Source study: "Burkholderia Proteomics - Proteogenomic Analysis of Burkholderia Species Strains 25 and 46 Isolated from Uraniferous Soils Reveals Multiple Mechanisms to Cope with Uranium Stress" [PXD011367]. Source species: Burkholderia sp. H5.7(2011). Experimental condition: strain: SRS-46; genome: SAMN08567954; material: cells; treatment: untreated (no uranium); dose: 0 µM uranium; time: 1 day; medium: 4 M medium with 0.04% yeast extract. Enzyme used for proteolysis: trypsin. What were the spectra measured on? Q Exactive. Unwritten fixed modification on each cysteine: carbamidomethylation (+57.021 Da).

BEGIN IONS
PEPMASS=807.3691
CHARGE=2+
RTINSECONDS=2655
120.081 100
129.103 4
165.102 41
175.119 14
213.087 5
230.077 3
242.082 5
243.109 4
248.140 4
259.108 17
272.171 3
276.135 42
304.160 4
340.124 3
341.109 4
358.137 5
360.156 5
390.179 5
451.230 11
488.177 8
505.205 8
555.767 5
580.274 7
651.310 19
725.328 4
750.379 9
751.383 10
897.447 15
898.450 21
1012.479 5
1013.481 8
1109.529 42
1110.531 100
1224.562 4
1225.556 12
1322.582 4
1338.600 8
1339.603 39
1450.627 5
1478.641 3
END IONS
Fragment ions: imm(F) (120.081); y1 (175.119); internal DP (213.087); internal ND (230.077); internal QN (243.109); a2 (248.140); b2-NH3 (259.108); b2 (276.135); y2 (304.160); internal QND (358.137); internal PDF (360.156); b3 (390.179); y3 (451.230); b4-NH3 (488.177); b4 (505.205); y4 (580.274); y5 (651.310); y6 (750.379); y7 (897.447); y8 (1012.479); y9 (1109.529); y10 (1224.562); y11 (1338.600)
Best match: FQNDPDFVAEFER
Est. probability: 99%
Molecular formula: C73H100N18O24
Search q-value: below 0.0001
Source protein: Tryptophan synthase beta chain (trpB, A0AA88YYY9)
Neutral mass: 1612.724 Da
Order taken from the database: F1-Q2